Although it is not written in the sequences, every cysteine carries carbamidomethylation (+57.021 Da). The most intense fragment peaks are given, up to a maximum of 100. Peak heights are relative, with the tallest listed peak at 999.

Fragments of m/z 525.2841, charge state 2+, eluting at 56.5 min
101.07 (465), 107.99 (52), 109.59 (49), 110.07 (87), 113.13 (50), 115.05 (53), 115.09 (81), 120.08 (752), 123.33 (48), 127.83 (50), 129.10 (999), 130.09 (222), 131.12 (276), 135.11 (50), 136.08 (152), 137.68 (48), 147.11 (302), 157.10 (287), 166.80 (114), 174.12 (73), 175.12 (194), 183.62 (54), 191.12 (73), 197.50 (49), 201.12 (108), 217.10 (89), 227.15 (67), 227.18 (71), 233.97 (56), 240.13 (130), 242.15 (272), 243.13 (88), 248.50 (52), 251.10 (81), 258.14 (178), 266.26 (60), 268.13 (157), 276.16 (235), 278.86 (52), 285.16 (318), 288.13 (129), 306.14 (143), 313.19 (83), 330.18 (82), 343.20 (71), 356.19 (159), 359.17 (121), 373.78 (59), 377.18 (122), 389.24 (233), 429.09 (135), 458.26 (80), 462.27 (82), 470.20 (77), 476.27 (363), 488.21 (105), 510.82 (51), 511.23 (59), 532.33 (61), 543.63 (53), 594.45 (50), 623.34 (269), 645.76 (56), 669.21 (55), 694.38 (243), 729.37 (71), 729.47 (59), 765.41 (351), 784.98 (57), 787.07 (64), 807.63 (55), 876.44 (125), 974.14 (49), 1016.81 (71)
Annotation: 147.11 y1, 276.16 y2, 389.24 y3, 476.27 y4, 623.34 y5, 694.38 y6, 765.41 y7, 157.10 b1, 285.16 b2, 356.19 b3, 130.09 y1-NH3, 258.14 y2-H2O, 458.26 y4-H2O, 876.44 y8-NH3, 268.13 b2-NH3, 129.10 a1, 201.12 int(SL), 243.13 int(LE), 288.13 int(AFS-H2O), 306.14 int(AFS), 377.18 int(AAFS), 101.07 immonium Q, 120.08 immonium F
First choice: (carb)-LQAAFSLEK
Confidence in the match: 0.99
Chemical formula: C47H76N12O15 | Calculated monoisotopic mass: 1048.5553 Da | Precursor mass error: -1.6 ppm | Intensity explained: 61% | Bonds covered: 8 of 8 | Protein's organism: Homo sapiens | Neutral mass: 1048.554 Da | Order not shown by the fragments: none

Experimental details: The analysed material came from Homo sapiens. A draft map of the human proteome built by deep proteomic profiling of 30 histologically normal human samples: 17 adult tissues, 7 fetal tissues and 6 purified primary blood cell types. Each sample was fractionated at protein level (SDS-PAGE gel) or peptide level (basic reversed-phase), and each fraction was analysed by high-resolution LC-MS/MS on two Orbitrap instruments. Sample details: clinical group: histologically normal; time: adult; material: CD4+ T cells; extract: basic reversed-phase peptide fractionation; method: basic reversed-phase fractionation, LTQ Orbitrap Velos; fraction: 22. Proteolysis: trypsin. Dissociation method: HCD.